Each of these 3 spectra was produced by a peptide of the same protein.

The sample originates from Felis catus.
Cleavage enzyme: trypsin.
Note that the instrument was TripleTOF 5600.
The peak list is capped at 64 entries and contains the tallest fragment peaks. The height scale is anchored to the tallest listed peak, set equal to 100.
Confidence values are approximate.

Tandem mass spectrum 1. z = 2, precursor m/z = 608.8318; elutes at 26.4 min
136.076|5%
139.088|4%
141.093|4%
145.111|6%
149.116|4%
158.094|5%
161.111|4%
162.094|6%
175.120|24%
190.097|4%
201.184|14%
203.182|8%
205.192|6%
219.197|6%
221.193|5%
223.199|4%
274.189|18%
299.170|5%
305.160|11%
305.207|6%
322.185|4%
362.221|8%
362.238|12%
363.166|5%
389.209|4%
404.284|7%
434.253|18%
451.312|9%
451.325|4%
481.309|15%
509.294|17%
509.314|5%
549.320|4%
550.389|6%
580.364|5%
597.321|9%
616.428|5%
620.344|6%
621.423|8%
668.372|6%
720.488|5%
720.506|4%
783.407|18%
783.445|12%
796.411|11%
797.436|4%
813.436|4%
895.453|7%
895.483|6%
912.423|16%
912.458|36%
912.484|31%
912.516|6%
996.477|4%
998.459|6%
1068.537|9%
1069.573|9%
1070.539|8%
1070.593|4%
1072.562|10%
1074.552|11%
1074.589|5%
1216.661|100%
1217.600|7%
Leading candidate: [+304.2054]-EYAQVFR
Probability correct: 99%
Lower-ranked matches: nothing close
Peak labels:
- 175.120: y1
- 322.185: y2
- 549.320: y4
- 620.344: y5
- 783.407: y6
- 434.253: b1
- 597.321: b2
- 796.411: b4
- 895.483: b5
- 158.094: y1-NH3
- 305.160: y2-NH3
- 1216.661: p
- 136.076: immonium Y

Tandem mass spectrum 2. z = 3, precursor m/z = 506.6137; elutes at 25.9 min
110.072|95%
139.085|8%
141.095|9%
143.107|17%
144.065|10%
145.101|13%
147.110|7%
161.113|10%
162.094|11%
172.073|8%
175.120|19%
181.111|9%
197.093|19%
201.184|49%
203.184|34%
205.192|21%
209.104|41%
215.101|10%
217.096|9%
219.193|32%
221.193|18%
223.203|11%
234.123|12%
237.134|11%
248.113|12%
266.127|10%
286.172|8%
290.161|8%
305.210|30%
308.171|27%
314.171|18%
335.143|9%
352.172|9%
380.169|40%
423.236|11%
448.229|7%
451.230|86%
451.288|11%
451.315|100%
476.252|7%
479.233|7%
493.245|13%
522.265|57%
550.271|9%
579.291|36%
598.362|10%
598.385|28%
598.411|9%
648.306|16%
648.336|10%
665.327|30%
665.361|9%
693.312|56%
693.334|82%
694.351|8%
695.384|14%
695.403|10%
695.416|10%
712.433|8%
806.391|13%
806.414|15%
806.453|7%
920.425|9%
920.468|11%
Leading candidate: [+42.0106]-TAVHAGNINFK[+304.2054]
Probability correct: 99%
Lower-ranked matches: nothing close
Peak labels:
- 451.315: y1
- 598.385: y2
- 712.433: y3
- 144.065: b1
- 215.101: b2
- 314.171: b3
- 451.230: b4
- 522.265: b5
- 579.291: b6
- 693.334: b7
- 806.414: b8
- 920.468: b9
- 695.403: y3-NH3
- 197.093: b2-H2O
- 286.172: a3
- 423.236: a4
- 172.073: internal-GN
- 209.104: internal-HA
- 237.134: internal-VH
- 266.127: internal-HAG
- 308.171: internal-AVH
- 380.169: internal-HAGN
- 110.072: immonium H
- 305.210: intact tag

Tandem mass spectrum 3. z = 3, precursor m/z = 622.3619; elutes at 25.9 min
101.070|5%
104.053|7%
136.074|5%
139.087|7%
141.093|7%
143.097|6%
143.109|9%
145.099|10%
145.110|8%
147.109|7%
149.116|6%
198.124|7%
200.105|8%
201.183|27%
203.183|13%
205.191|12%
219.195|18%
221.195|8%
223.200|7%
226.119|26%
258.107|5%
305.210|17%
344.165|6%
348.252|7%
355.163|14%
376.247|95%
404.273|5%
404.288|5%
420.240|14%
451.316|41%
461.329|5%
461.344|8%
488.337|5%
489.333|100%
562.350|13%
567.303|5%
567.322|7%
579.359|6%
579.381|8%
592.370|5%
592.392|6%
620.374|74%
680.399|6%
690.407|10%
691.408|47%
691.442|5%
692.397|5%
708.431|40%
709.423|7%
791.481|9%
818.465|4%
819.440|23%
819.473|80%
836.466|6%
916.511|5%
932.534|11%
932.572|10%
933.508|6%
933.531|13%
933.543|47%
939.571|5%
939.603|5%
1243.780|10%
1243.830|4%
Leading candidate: [+304.2054]-AIMAQLPQEQK[+304.2054]
Probability correct: 99%
Lower-ranked matches: nothing close
Peak labels:
- 451.316: y1
- 579.381: y2
- 708.431: y3
- 836.466: y4
- 933.531: y5
- 376.247: b1
- 489.333: b2
- 620.374: b3
- 691.408: b4
- 819.473: b5
- 932.572: b6
- 562.350: y2-NH3
- 690.407: y3-H2O
- 818.465: y4-H2O
- 819.440: y4-NH3
- 916.511: y5-NH3
- 348.252: a1
- 461.344: a2
- 592.370: a3
- 198.124: internal-PQ-CO
- 200.105: internal-AQ
- 226.119: internal-PQ
- 258.107: internal-QE
- 355.163: internal-PQE
- 101.070: immonium Q
- 104.053: immonium M
- 305.210: intact tag

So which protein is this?
Catenin alpha 1 (CTNNA1, A0ABI7ZCV9).

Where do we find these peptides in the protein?
TAVHAGNINFK (2-12), EYAQVFR (440-446), AIMAQLPQEQK (693-703).

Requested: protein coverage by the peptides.
Covered residues: 29/928 (3%).